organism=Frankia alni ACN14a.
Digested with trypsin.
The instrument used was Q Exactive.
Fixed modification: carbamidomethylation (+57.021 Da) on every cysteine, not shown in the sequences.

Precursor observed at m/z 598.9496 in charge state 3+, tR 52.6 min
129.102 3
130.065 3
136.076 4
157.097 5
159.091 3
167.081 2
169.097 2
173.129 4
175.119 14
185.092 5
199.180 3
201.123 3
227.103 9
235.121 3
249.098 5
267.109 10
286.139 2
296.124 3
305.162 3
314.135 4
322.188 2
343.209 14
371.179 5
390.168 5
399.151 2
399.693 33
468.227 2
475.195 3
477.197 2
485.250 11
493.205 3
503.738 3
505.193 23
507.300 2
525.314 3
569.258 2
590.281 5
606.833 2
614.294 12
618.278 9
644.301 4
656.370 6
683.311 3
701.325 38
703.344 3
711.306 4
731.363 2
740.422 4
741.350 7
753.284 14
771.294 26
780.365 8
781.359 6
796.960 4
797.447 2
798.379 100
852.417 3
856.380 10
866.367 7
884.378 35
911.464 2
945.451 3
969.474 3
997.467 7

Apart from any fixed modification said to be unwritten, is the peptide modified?
No.

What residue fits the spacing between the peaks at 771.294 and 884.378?
A residue mass of 113.084, that of leucine or isoleucine (L/I), matches the observed gap of 113.084.

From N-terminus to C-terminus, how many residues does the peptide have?
The peptide is 14 residues long.

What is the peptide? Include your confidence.
EHPEYDLLPSEYFR
Confidence: almost certain, 99%
Close rivals: none found

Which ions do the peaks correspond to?
136.08 imm Y, 157.10 internal-PS-CO, 167.08 internal-PS-H2O, 175.12 y1, 185.09 internal-PS, 227.10 internal-PE, 235.12 internal-HP, 249.10 b2-H2O, 267.11 b2, 296.12 internal-PSE-H2O, 305.16 y2-NH3, 314.14 internal-PSE, 322.19 y2, 390.17 internal-PEY, 399.69 y6++, 468.23 y3-NH3, 475.20 b4-H2O, 477.20 internal-PSEY, 485.25 y3, 493.21 b4, 505.19 internal-PEYD, 614.29 y4, 618.28 internal-PEYDL, 683.31 y5-H2O, 701.33 y5, 731.36 internal-PEYDLL, 753.28 b6-H2O, 771.29 b6, 780.37 y6-H2O, 781.36 y6-NH3, 798.38 y6, 856.38 a7, 866.37 b7-H2O, 884.38 b7, 911.46 y7, 969.47 a8, 997.47 b8

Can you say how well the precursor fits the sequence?
The computed m/z is 598.9493; the error is therefore +0.5 ppm.

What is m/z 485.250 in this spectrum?
What appears at m/z 485.250 is y3, namely the last 3 residues (YFR), charge 1+.

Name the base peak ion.
The peak at m/z 798.379 is the ion y6, which here means the last 6 residues (PSEYFR), charge 1+.